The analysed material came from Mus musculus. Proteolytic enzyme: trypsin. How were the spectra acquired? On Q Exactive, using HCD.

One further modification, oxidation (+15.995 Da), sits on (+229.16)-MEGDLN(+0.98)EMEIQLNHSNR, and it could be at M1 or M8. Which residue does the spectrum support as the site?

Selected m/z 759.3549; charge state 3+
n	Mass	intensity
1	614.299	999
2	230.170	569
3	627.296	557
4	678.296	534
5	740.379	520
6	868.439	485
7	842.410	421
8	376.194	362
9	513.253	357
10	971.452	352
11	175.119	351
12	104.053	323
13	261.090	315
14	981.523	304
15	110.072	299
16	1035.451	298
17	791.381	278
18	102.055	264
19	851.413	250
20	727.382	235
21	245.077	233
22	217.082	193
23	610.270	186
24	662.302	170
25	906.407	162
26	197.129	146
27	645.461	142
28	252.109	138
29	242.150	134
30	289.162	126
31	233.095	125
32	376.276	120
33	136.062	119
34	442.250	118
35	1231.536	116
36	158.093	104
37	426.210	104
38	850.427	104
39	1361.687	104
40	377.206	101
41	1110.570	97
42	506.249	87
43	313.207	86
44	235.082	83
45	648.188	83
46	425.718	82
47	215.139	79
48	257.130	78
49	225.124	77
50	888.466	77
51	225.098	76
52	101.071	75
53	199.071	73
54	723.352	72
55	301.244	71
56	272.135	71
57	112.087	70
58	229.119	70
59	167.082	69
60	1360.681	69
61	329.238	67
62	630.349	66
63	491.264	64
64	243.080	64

The fragment evidence, b4 at 678.296, b5 at 791.381 and b7 at 1035.451, agrees with M1 but not with M8. Modified at M1: (+229.16)-M(+15.99)EGDLN(+0.98)EMEIQLNHSNR.

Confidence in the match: 0.99
Peaks accounted for:
614.30	b4-64
230.17	tag ion
627.30	y5
678.30	b4
740.38	y6
868.44	y7
842.41	b6-64
376.19	y3
513.25	y4
971.45	b7-64
175.12	y1
104.05	imm(M)
261.09	internal-EM
981.52	y8
110.07	imm(H)
1035.45	b7
791.38	b5
102.06	imm(E)
851.41	y7-17
727.38	b5-64
245.08	internal-N(+0.98)E
217.08	internal-N(+0.98)E-28
610.27	y5-17
906.41	b6
252.11	internal-NH
242.15	internal-IQ
289.16	y2
233.10	internal-EM-28
442.25	b2-64
1231.54	b9-64
158.09	y1-17
426.21	y7-17^2
850.43	y7-18
377.21	b1
1110.57	y9
506.25	b2
425.72	y7-18^2
257.13	y4^2
225.10	internal-HS
101.07	imm(Q)
723.35	y6-17
272.14	y2-17
112.09	imm(R-17)
229.12	internal-DL
491.26	y8^2
243.08	internal-EM-18